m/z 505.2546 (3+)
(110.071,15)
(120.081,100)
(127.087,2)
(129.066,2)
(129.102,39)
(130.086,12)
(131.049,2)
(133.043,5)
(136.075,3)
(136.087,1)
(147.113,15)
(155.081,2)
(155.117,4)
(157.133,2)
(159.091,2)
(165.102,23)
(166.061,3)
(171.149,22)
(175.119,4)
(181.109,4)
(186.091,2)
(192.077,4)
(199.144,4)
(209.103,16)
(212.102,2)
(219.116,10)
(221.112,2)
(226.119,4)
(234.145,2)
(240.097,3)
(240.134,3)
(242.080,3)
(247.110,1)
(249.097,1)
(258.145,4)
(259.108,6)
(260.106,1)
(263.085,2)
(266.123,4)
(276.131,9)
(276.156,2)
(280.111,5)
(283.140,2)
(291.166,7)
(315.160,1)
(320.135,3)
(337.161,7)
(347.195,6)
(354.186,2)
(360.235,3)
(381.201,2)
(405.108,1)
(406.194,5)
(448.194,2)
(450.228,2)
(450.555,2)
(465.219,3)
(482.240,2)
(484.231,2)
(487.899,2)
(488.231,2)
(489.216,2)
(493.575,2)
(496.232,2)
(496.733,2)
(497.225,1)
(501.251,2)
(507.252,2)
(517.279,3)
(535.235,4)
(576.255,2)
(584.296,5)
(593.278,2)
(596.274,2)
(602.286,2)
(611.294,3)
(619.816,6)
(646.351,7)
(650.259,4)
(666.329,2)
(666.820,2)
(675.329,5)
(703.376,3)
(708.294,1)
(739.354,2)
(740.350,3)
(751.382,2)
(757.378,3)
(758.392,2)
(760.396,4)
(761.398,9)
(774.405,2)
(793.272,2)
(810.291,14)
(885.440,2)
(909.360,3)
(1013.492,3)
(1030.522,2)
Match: FQAHQQQGNKAEK (almost certain, 99%)
Monoisotopic mass: 1512.7433 Da; Share of listed intensity explained: 55%; Protein match: Guanine nucleotide-exchange factor SEC12 (PREB, Q9HCU5); Location: 95-107; Species: Homo sapiens; Precursor neutral mass: 1512.742 Da; Residues the ladder does not order: F1-Q2, A3-H4, G8-K10
Interpreted peaks: 110.071 Imm-H, 120.081 Imm-F, 129.102 y1-H2O, 130.086 y1-NH3, 147.113 y1, 181.109 int AH-CO, 209.103 int AH, 258.145 y2-H2O, 259.108 b2-NH3, 266.123 int HQ, 276.131 b2, 276.156 y2, 315.160 y6-NH3++, 337.161 int QAH, 347.195 y3, 465.219 int QAHQ, 484.231 b4, 507.252 y9-NH3++, 584.296 b10++, 611.294 b11-NH3++, 619.816 b11++, 646.351 y6, 675.329 b12-H2O++, 740.350 b6, 757.378 y7-NH3, 774.405 y7, 885.440 y8-NH3, 1013.492 y9-NH3, 1030.522 y9

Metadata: The sample is from Homo sapiens. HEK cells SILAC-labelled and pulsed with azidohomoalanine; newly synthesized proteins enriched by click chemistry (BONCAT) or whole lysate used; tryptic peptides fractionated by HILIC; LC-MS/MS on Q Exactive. Experimental condition: material: cultured cells; fraction: HILIC fraction 14. Peptides were generated by digestion with trypsin. Fragmentation type: HCD.